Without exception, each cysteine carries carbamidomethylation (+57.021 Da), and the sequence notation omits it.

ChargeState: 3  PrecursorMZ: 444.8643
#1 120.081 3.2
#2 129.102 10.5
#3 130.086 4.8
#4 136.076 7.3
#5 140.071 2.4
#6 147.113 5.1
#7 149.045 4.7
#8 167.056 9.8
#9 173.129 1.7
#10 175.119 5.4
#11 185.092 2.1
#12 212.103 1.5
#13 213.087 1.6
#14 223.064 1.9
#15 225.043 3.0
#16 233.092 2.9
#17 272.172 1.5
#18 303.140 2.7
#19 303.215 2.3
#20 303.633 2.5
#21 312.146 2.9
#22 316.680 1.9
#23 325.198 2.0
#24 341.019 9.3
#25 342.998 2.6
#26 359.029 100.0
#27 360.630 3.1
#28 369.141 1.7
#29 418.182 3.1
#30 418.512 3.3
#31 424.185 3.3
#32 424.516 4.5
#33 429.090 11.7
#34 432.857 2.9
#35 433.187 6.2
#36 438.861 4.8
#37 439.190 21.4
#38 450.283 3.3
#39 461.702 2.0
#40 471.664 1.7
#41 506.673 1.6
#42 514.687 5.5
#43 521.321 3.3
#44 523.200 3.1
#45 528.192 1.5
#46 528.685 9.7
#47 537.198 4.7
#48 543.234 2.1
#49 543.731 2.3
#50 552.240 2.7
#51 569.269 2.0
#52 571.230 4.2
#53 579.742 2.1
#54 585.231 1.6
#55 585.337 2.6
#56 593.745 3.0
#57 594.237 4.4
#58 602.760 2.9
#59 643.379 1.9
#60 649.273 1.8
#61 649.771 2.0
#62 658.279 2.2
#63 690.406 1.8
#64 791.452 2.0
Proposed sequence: QTYSTEPNNLK + a calcium ion in place of two protons (+37.947 Da) (site open) - toss-up, 40%; else something unlisted - toss-up, 60%
Neutral mass: 1331.571 Da
Peak labels: 147.113 is y1, 585.337 is y5, 552.240 is y9++, 602.760 is y10++, 129.102 is y1-H2O, 130.086 is y1-NH3, 418.182 is y7-H2O++, 461.702 is y8-H2O++, 543.234 is y9-H2O++, 543.731 is y9-NH3++, 593.745 is y10-H2O++, 594.237 is y10-NH3++, 212.103 is b2-H2O, 213.087 is b2-NH3, 438.861 is prec-H2O+++, 439.190 is prec-NH3+++, 136.076 is Imm-Y

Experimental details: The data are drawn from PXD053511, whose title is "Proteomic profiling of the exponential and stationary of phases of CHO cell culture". The sample derives from Cricetulus griseus. Experimental condition: strain: CHO-K1GS (non-antibody producing); material: cell pellet; medium: CD FortiCHO with 4 mM L-glutamine; treatment: cycloheximide before harvest; dose: 100 µg/ml for 5 min; time: 96 h (exponential phase). The protease here was trypsin. Precursors were fragmented using HCD; instrument: Orbitrap Eclipse.